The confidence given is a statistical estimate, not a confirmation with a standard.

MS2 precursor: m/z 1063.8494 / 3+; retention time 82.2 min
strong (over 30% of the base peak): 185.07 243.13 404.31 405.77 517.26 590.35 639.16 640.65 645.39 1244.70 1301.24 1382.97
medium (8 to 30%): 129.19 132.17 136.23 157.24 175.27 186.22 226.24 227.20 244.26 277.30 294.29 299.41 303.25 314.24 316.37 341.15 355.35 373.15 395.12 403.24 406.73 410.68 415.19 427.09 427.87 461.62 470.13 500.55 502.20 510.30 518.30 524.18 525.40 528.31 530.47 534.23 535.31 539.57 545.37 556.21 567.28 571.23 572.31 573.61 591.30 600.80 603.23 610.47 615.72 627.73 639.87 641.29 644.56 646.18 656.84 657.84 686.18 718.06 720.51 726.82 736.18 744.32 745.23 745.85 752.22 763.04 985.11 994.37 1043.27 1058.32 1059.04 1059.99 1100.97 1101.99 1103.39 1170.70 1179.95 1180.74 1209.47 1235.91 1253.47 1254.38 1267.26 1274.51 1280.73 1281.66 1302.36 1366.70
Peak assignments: y1+ 175.27, y2+ 303.25, y3+ 404.31, y4+ 517.26, y5+ 645.39, y6+ 744.32, y9+ 1103.39, y17++ 1043.27, y19++ 1179.95, b2+ 185.07, b5+ 590.35, a2+ or y1-H2O+ 157.24, imm. Y 136.23, y6+ 13C 745.23
Assignment: LANQYLEC(+57.02)LVLDKFESYDDEVQLTQR
Probability correct: 99%
Mods: carbamidomethylation on C8; Calculated monoisotopic mass: 3188.5336 Da; Explained intensity: 19%; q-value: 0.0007; From protein: Retinal-specific phospholipid-transporting ATPase ABCA4 (Abca4, O35600); Protein positions: 512-537; Taxon: Mus musculus

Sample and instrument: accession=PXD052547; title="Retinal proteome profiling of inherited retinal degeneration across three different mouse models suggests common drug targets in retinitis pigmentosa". Species of origin: Mus musculus. Recorded for this sample: material: retina; genotype: RhoP23H/WT heterozygous; health: retinitis pigmentosa model (autosomal dominant). Peptides were generated by digestion with trypsin. Fragmentation was carried out by HCD, with Orbitrap Fusion Lumos as the instrument. Fragment tolerance: 0.5 m/z.